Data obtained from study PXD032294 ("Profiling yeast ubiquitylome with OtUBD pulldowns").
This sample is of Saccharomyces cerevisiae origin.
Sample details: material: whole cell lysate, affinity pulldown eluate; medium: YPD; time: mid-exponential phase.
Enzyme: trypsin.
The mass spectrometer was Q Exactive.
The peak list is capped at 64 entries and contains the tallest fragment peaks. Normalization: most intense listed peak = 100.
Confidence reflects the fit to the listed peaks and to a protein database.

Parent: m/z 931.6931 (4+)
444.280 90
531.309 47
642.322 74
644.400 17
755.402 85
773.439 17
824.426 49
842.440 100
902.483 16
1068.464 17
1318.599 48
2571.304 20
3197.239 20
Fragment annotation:
444.280	y(4)
531.309	y(5)
642.322	b(5)
644.400	y(6)
755.402	b(6)
773.439	y(7)
824.426	b(7)-H2O
842.440	b(7)
902.483	y(8)
1318.599	y(12)
Leading candidate: HLDYLLSPTSGPASDKHTQVEEGDDEEELSPLSK
Conf.: high, 90%
Elemental formula: C159H247N41O62
Monoisotopic mass: 3722.7435 Da
Error: -0.1 ppm
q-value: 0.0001
Protein: Membrane-anchored lipid-binding protein YSP2 (YSP2, Q06681)